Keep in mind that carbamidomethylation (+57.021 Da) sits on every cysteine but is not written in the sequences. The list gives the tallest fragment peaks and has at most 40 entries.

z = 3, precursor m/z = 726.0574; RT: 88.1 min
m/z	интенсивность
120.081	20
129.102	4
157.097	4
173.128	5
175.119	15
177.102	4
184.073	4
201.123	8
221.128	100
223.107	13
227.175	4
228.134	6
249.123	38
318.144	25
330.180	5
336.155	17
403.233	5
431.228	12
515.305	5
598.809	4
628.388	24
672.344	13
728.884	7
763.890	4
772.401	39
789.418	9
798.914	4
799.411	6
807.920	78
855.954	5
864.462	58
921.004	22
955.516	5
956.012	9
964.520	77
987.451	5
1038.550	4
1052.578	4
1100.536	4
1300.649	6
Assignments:
y1: 175.12
y4: 515.31
y5: 628.39
y10++: 598.81
y11++: 672.34
y12++: 728.88
y13++: 772.40
y14++: 807.92
y15++: 864.46
y16++: 921.00
y17++: 964.52
b2: 249.12
b3: 336.16
y13-NH3++: 763.89
y14-H2O++: 798.91
y14-NH3++: 799.41
y15-NH3++: 855.95
y17-H2O++: 955.52
y17-NH3++: 956.01
b3-H2O: 318.14
b4-H2O: 431.23
a2: 221.13
int(SL-CO): 173.13
int(SL): 201.12
int(LL): 227.18
imm. F: 120.08
What it could be:
#1 TFSLLASLFQSTHDIPSRR, high
Calculated monoisotopic mass: 2175.1437 Da | Intensity explained: 89% | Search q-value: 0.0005 | Residues whose order the peaks leave open: T1-F2, Q10-D14, P16-R18

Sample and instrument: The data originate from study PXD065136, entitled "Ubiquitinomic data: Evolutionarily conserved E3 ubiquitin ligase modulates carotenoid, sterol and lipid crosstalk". Source species: Phaffia rhodozyma. The sample: strain: CBS 6938; material: cells; time: 12 h culture; extract: K-ε-GG ubiquitin remnant peptide enrichment. The proteins underwent trypsin digestion. Spectra from Q Exactive HF-X, fragmentation method HCD.